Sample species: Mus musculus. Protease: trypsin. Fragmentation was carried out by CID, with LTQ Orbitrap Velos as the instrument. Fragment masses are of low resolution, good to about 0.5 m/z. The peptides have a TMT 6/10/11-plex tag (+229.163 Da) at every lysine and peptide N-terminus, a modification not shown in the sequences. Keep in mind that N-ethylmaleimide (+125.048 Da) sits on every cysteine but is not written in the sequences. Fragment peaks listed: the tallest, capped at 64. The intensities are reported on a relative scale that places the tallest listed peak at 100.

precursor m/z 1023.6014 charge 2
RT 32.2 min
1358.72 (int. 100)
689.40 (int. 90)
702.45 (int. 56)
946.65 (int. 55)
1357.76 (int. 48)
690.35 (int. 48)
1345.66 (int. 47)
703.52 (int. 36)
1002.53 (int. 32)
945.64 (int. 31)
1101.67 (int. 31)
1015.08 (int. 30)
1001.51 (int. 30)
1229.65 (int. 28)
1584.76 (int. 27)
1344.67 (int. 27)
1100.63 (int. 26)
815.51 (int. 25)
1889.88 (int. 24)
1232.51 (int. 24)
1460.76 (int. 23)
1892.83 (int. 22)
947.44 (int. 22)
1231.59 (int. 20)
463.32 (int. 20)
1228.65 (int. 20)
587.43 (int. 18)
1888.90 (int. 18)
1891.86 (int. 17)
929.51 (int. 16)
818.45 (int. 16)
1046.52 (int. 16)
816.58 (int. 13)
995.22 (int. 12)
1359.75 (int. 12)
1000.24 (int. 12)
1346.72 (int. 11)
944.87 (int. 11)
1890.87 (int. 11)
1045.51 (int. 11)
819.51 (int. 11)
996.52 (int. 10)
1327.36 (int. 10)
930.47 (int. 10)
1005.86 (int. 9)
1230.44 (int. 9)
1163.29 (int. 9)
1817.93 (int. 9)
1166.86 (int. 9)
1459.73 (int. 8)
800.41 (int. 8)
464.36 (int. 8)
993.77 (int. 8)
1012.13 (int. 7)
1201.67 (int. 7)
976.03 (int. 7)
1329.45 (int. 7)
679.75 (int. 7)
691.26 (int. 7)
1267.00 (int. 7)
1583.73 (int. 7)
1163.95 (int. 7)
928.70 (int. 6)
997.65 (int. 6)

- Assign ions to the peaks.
  * 463.32 = y2
* 689.40 = y4
* 818.45 = y5
* 946.65 = y6
* 1045.51 = y7
* 1231.59 = y8
* 1344.67 = y9
* 1459.73 = y10
* 587.43 = b1
* 702.45 = b2
* 815.51 = b3
* 1001.51 = b4
* 1100.63 = b5
* 1228.65 = b6
* 1357.76 = b7
* 1583.73 = b9
* 800.41 = y5-H2O
* 929.51 = y6-NH3
* 464.36 = y2 M+1
* 690.35 = y4 M+1
* 816.58 = b3 M+1
* 819.51 = y5 M+1
* 930.47 = y6-NH3 M+1

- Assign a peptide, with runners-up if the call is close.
  KDIWVQEPESK (99%)

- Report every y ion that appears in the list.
  y2, y4, y5, y6, y7, y8, y9 and y10.

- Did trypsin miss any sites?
  The number of missed sites is 1: after K1.

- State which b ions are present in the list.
  b1, b2, b3, b4, b5, b6, b7 and b9.

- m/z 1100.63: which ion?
  The ion b5 accounts for m/z 1100.63: the first 5 residues (KDIWV), charge 1+.